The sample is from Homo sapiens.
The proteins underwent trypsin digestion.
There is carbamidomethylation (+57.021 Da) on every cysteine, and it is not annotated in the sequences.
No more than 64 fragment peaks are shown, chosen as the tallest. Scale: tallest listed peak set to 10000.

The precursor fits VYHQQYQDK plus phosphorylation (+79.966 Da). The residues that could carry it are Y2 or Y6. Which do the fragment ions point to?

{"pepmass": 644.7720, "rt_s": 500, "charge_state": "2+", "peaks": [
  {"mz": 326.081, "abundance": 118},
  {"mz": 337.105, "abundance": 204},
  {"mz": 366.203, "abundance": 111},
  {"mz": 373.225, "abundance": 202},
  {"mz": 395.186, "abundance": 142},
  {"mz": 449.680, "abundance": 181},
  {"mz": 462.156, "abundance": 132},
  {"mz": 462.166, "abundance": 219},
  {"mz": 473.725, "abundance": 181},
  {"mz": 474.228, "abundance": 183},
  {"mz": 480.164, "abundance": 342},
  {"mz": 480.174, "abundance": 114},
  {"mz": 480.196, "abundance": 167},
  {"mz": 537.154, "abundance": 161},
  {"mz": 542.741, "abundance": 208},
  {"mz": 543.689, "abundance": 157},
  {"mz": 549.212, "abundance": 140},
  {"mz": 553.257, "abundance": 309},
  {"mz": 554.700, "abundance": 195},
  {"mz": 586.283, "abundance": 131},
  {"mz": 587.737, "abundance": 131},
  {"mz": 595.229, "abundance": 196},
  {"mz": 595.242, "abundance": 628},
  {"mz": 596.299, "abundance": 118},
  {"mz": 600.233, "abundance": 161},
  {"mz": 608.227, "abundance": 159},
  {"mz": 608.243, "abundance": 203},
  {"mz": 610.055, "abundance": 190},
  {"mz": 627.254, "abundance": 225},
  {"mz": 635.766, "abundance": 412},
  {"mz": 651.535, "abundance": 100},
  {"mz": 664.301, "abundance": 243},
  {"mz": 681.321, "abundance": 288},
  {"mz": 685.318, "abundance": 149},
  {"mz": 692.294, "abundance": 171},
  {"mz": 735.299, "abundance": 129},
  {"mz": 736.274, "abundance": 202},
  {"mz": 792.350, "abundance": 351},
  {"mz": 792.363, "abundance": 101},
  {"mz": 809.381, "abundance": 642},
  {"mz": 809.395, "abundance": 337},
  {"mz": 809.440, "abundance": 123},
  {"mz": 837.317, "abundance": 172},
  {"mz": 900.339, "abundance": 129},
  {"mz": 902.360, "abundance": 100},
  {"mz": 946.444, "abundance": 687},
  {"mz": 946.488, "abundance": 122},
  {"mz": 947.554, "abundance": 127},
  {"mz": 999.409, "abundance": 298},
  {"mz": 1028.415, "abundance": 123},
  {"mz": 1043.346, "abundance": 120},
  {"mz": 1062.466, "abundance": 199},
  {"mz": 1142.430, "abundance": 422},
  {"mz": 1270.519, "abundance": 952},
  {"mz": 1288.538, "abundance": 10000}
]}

Answer: Y2 (VY(+79.97)HQQYQDK). The assignment to Y2 agrees with b3 at 480.164, y6 at 809.381 and y7 at 946.444, while the assignment to Y6 does not.

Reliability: almost certain
Fragment annotation:
| m/z | ion |
|---|---|
| 462.156 | b3-18 |
| 473.725 | y7^2+ |
| 474.228 | y7^2+ isotope |
| 480.164 | b3 |
| 553.257 | y4 |
| 595.242 | y8^2+ |
| 608.227 | b4 |
| 635.766 | parent-18^2+ |
| 664.301 | y5-17 |
| 681.321 | y5 |
| 736.274 | b5 |
| 792.350 | y6-17 |
| 809.381 | y6 |
| 946.444 | y7 |
| 1142.430 | b8 |
| 1288.538 | parent |